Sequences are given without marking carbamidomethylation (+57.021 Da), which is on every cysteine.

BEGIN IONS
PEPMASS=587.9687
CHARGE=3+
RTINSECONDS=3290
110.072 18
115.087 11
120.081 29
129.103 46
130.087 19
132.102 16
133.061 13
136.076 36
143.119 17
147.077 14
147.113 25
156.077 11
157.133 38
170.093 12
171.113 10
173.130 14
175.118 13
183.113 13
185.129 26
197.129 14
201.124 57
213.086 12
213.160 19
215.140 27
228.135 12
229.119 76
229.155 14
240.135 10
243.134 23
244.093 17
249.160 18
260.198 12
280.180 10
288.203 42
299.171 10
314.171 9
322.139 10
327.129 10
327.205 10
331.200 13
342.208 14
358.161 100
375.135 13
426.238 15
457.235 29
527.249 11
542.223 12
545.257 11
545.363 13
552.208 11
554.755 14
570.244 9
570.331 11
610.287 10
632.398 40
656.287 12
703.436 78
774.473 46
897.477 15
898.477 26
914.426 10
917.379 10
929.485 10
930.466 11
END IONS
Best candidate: VETNTEENAAASATIIK (99%)
Modifications: none | Chemical formula: C73H124N20O30 | Calculated mass: 1760.8792 Da | Mass error: +2.9 ppm | Bond coverage: 9 of 16 | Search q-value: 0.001 | From protein: Ubiquilin-4 (ubqln4, Q4G000) | Protein positions: 11-27 | Taxon: Danio rerio | Cleavage: one end was not made by the enzyme
Peak assignments:
y1-H2O	129.103
y1-NH3	130.087
y1	147.113
a2	201.124
b2	229.119
y4-NH3^2	229.155
y2	260.198
b5-H2O	527.249
b5	545.257
y5	545.363
y6	632.398
b6-H2O	656.287
y7	703.436
y8	774.473
b8	917.379

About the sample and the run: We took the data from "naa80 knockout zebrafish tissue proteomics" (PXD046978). Organism: Danio rerio. Sample conditions: material: gut; genotype: wild type. For digestion, trypsin was used. Fragmentation: HCD; instrument: Orbitrap Exploris 480.